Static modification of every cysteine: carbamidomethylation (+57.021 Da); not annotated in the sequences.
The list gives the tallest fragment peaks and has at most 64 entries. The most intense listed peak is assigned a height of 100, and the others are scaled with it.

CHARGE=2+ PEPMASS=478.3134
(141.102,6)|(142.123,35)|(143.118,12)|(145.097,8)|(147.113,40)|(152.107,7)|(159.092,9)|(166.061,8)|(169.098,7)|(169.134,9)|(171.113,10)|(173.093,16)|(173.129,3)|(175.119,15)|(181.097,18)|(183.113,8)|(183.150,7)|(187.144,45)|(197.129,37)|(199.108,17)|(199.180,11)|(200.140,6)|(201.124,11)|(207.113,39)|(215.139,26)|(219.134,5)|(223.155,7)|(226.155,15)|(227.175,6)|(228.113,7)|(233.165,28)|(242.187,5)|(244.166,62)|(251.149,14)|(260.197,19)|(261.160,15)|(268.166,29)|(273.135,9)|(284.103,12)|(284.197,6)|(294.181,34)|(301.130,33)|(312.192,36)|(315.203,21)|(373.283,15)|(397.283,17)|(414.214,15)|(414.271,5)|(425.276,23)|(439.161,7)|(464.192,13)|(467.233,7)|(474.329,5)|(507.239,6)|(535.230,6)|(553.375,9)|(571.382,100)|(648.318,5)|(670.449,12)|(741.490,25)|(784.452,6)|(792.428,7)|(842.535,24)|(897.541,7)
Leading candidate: ITAVPTLLK
Conf.: 99%
Other possibilities: none
Modified residues: none | Precursor mass error: +0.9 ppm | Backbone bonds with an ion: 8 of 8 | Source protein: Thioredoxin domain-containing protein 17 (TXNDC17, A0A9L0RY71) | Protein positions: 90-98 | Organism: Equus caballus | Neutral mass: 954.612 Da
Labelled peaks: y1+ = 147.113 | y2+ = 260.197 | y3+ = 373.283 | y4+ = 474.329 | y5+ = 571.382 | y6+ = 670.449 | y7+ = 741.490 | y8+ = 842.535 | b2+ = 215.139 | y2-H2O+ = 242.187 | y5-H2O+ = 553.375 | b2-H2O+ = 197.129 | b3-H2O+ = 268.166 | a2+ = 187.144 | internal PTL-H2O = 294.181 | internal PTL = 312.192 | internal PTLL = 425.276

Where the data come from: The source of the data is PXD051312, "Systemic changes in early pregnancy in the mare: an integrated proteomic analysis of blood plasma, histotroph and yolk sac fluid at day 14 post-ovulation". Origin (species): Equus caballus. Protein digestion was performed with trypsin. Which fragmentation method? HCD.